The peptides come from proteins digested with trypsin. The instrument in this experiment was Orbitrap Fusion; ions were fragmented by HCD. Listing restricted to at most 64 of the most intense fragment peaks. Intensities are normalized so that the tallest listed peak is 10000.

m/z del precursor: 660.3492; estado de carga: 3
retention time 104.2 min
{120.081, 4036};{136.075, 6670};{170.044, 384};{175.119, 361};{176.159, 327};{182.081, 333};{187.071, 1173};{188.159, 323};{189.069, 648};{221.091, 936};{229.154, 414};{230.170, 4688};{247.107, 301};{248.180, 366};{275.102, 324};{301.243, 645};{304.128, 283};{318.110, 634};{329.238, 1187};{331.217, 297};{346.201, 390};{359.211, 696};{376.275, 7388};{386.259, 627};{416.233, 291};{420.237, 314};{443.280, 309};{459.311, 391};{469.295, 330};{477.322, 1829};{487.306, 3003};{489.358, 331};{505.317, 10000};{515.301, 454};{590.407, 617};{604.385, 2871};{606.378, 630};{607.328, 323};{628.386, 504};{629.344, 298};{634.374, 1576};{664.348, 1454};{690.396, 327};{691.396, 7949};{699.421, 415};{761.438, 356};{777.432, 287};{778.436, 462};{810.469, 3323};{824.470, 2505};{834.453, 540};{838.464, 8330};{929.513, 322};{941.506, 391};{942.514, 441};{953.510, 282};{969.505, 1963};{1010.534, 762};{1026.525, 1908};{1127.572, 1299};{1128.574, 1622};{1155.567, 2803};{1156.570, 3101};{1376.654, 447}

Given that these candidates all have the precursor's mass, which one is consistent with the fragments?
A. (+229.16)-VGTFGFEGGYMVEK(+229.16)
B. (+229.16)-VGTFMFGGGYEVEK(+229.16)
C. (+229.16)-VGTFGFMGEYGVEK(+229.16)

(+229.16)-VGTFGFMGEYGVEK(+229.16), labeled C. Matching b and y ions: 9 for A, 11 for B and 15 for C.

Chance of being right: 0.99
Ions assigned:
y1+: 376.275
y2+: 505.317
y3+: 604.385
y5+: 824.470
y6+: 953.510
y7+: 1010.534
b1+: 329.238
b2+: 386.259
b3+: 487.306
b4+: 634.374
b5+: 691.396
b6+: 838.464
b7+: 969.505
b8+: 1026.525
b9+: 1155.567
b3-H2O+: 469.295
a1+: 301.243
a3+: 459.311
a4+: 606.378
a6+: 810.469
a7+: 941.506
a9+: 1127.572
internal-GE: 187.071
internal-MG: 189.069
internal-YG: 221.091
internal-MGE: 318.110
imm(F): 120.081
imm(Y): 136.075
tag ion: 230.170
a7+ isotope: 942.514
a9+ isotope: 1128.574
b9+ isotope: 1156.570